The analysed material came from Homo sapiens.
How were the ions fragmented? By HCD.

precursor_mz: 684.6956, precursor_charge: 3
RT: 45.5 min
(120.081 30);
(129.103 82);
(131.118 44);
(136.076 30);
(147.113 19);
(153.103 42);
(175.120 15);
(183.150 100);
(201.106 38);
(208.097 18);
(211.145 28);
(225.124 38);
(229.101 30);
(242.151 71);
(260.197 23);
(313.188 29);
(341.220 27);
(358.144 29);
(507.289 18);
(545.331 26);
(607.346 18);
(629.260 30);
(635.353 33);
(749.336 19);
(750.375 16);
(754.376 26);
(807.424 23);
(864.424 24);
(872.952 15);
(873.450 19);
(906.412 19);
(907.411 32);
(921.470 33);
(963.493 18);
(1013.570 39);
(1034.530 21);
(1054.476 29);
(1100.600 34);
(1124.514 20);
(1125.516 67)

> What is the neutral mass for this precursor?
With 1.00728 as the proton mass, (m/z − 1.00728) × 3 = 2051.065 Da.

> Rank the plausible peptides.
{"PLPMEGVDISPKQDEGVLK": "firm"}

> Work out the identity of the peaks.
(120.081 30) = none;
(129.103 82) = y1-H2O;
(131.118 44) = none;
(136.076 30) = none;
(147.113 19) = y1;
(153.103 42) = none;
(175.120 15) = none;
(183.150 100) = a2;
(201.106 38) = none;
(208.097 18) = none;
(211.145 28) = b2;
(225.124 38) = none;
(229.101 30) = none;
(242.151 71) = none;
(260.197 23) = y2;
(313.188 29) = SPK internal;
(341.220 27) = none;
(358.144 29) = PME internal;
(507.289 18) = y9^2;
(545.331 26) = y5;
(607.346 18) = y11^2;
(629.260 30) = PMEGVD internal;
(635.353 33) = none;
(749.336 19) = none;
(750.375 16) = none;
(754.376 26) = b14^2;
(807.424 23) = y15^2;
(864.424 24) = y16-NH3^2;
(872.952 15) = y16^2;
(873.450 19) = y16^2 isotope;
(906.412 19) = none;
(907.411 32) = none;
(921.470 33) = y17^2;
(963.493 18) = none;
(1013.570 39) = y9;
(1034.530 21) = none;
(1054.476 29) = none;
(1100.600 34) = y10;
(1124.514 20) = none;
(1125.516 67) = none

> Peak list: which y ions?
y1, y2, y5, y9, y10, y11, y15, y16 and y17.

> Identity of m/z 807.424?
For m/z 807.424, the assignment is y15^2: the last 15 residues (EGVDISPKQDEGVLK), charge 2+.

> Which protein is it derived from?
Peptidyl-prolyl cis-trans isomerase FKBP4 (FKBP4, Q02790), residues 17 to 35.